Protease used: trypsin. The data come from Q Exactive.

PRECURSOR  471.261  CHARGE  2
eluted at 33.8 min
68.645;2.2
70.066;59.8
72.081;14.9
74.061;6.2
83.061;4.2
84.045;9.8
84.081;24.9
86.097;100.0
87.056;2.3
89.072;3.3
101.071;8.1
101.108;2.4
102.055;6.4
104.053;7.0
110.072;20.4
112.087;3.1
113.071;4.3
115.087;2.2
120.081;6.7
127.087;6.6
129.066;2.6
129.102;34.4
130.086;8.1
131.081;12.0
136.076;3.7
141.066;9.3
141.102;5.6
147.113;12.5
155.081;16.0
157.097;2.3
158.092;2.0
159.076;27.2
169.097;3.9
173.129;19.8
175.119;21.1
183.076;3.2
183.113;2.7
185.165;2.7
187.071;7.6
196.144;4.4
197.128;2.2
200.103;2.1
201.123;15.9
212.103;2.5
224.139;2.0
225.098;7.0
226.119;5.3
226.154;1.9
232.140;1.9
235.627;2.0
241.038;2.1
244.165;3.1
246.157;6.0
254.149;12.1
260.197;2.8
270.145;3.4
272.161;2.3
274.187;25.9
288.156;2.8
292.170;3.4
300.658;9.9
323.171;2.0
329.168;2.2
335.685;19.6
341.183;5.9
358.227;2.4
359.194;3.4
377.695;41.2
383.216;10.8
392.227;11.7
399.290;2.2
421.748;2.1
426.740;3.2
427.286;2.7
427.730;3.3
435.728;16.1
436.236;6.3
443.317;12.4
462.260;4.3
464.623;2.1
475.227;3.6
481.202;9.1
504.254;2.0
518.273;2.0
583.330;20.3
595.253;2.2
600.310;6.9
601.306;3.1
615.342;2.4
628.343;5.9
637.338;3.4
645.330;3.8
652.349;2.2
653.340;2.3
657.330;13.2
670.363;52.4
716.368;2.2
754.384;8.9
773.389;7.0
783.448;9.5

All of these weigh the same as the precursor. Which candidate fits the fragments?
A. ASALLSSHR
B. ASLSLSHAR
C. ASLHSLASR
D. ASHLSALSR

B fits best.

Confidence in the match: almost certain
Annotated peaks: 175.119 = y1+, 246.157 = y2+, 383.216 = y3+, 235.627 = y4++, 583.330 = y5+, 292.170 = y5++, 670.363 = y6+, 335.685 = y6++, 783.448 = y7+, 392.227 = y7++, 159.076 = b2+, 272.161 = b3+, 359.194 = b4+, 158.092 = y1-NH3+, 652.349 = y6-H2O+, 653.340 = y6-NH3+, 426.740 = y8-H2O++, 141.066 = b2-H2O+, 254.149 = b3-H2O+, 341.183 = b4-H2O+, 131.081 = a2+, 244.165 = a3+, 462.260 = prec-H2O++, 270.145 = SLS-H2O internal, 288.156 = SLS internal, 86.097 = imm L/I, 110.072 = imm H, 112.087 = imm R-NH3